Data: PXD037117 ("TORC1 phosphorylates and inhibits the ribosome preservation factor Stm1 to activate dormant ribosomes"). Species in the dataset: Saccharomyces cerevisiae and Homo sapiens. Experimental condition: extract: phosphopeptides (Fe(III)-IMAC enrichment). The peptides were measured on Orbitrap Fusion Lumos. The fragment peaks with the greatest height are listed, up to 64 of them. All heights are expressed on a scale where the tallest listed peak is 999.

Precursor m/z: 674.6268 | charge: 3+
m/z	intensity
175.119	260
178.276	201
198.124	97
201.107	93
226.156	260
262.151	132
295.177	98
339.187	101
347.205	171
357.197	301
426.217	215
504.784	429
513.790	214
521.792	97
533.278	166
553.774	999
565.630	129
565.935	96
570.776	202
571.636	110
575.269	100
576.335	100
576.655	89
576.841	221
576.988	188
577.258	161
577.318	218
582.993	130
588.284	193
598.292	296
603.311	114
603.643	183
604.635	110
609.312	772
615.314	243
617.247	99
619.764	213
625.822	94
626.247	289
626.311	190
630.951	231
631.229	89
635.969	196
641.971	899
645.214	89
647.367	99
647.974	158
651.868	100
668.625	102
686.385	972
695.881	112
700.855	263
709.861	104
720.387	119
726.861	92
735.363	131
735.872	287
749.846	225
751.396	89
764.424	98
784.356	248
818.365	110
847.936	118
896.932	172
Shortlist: {"MPKS[+79.9663]PKS[+79.9663]PRS[+79.9663]PLEATR": "high, 99%"}
Modifications: phosphorylation on S4, phosphorylation on S7 and phosphorylation on S10 | Elemental formula: C76H135N24O32P3S | Calculated monoisotopic mass: 2020.8608 Da | Bond coverage: 7 of 15 | Neutral mass: 2020.859 Da | Residues the ladder does not order: P2-K3, P5-S7, P8-S10, P11-E13, A14-T15
Fragment ions:
175.119 → y1+
201.107 → a2+
226.156 → int(PK)
339.187 → b3-H2O+
347.205 → y3+
357.197 → b3+
426.217 → b4-H3PO4+
504.784 → y9-H3PO4++
553.774 → y9++
588.284 → y10-H3PO4++
619.764 → b10-H3PO4++
630.951 → y15+++
641.971 → prec-H3PO4+++
668.625 → prec-H2O+++
686.385 → y6+
700.855 → y12-H3PO4++
749.846 → y12++
784.356 → y13-H3PO4++
818.365 → b7-H3PO4+
896.932 → y15-H3PO4++